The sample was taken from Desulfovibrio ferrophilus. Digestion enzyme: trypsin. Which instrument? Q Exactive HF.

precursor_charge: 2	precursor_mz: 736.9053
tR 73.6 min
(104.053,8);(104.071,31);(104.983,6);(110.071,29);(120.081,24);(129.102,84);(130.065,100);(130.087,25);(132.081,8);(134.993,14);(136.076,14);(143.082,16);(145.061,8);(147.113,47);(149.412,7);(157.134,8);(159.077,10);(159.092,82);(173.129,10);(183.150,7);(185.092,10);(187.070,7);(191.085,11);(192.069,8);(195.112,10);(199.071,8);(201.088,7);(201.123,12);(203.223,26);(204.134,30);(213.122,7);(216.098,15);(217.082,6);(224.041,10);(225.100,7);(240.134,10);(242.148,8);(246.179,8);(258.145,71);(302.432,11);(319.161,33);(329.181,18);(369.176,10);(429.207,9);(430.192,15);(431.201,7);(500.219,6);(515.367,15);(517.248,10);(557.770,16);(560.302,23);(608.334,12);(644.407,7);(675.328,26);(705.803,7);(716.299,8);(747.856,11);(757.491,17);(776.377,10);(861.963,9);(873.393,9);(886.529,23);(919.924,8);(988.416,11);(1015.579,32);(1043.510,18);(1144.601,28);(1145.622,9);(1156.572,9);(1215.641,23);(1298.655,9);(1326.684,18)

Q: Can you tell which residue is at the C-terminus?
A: K (lysine).

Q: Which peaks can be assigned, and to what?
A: 129.10 [y1-18], 258.15 [b3], 147.11 [y1], 1015.58 [y8], 1144.60 [y9], 130.09 [y1-17], 886.53 [y7], 1215.64 [y10], 329.18 [b4], 1326.68 [b12], 757.49 [y6], 557.77 [b10^2], 515.37 [y4], 608.33 [y10^2], 240.13 [b3-18], 716.30 [b7], 145.06 [b2], 246.18 [y2], 242.15 [internal-GLA], 644.41 [y5]

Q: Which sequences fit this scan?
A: SGLAEEEIERLVK
Match confidence: 0.99

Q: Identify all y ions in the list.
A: y1, y2, y4, y5, y6, y7, y8, y9 and y10.

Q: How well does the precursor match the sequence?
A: Error +5.3 ppm vs. calculated m/z 736.9014.